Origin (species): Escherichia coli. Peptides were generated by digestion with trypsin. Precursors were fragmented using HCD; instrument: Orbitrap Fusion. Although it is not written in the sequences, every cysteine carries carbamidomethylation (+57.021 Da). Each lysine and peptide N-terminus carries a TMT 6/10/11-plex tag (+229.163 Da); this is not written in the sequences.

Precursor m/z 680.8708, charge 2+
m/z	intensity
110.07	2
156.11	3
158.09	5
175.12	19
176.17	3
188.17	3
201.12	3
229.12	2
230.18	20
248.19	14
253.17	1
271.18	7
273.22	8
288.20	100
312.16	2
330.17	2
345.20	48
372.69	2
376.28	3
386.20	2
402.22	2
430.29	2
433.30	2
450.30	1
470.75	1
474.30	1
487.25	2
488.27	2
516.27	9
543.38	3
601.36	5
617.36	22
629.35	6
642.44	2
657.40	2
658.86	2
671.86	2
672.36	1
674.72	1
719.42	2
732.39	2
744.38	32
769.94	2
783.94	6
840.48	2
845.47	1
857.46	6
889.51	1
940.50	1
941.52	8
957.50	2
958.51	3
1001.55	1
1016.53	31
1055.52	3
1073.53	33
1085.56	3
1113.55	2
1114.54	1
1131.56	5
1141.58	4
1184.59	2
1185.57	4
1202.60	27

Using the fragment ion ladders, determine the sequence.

The precursor m/z of 680.8708 at charge 2+ translates to a neutral mass of 1359.727 Da.

Here is the y series, read from the C-terminus and starting from water plus a proton (19.018):
y1 175.12: +156.10 = R
y2 288.20: +113.08 = L/I
y(n) 617.36: +329.16 = a gap that this step does not resolve
y(n) 732.39: +115.03 = D
y(n) 845.47: +113.08 = L/I
y(n) 1016.53: +171.06 = possibly G + N
Subtracting the last y ion from MH+: 344.20 = possibly D, after taking off the terminal +229.16

b series, read from the N-terminus, beginning at a proton (1.007):
b1 345.20: +344.19 = possibly D, after taking off the terminal +229.16
b2 402.22: +57.02 = G
b3 516.27: +114.05 = N
b4 629.35: +113.08 = L/I
b5 744.38: +115.03 = D
b6 857.46: +113.08 = L/I
b7 958.51: +101.05 = T
b8 1073.53: +115.02 = D
Interval from the last b ion to the full peptide (MH+ less H2O): 269.19 = possibly L/I + R

These singly charged ions give only part of the sequence: [344.19]GNLDLTDLR. Each L may be isoleucine.

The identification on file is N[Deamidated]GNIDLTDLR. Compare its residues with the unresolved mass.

Gap 344.19 -> [TMT6plex]-N[Deamidated] (344.190)
Its calculated mass is 1359.720 Da, and the precursor gives 1359.727.

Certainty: 0.99
Identified fragments: 158.09: y1-NH3, 175.12: y1, 201.12: internal ID-CO, 229.12: internal ID, 271.18: y2-NH3, 288.20: y2, 312.16: internal DLT-H2O, 330.17: internal DLT, 345.20: b1, 386.20: y3-NH3, 402.22: b2, 487.25: y4-NH3, 488.27: a3, 516.27: b3, 601.36: a4, 617.36: y5, 629.35: b4, 671.86: p-H2O 2+, 672.36: p-NH3 2+, 732.39: y6, 744.38: b5, 845.47: y7, 857.46: b6, 940.50: b7-H2O, 941.52: y8-H2O, 958.51: b7, 1016.53: y9, 1055.52: b8-H2O, 1073.53: b8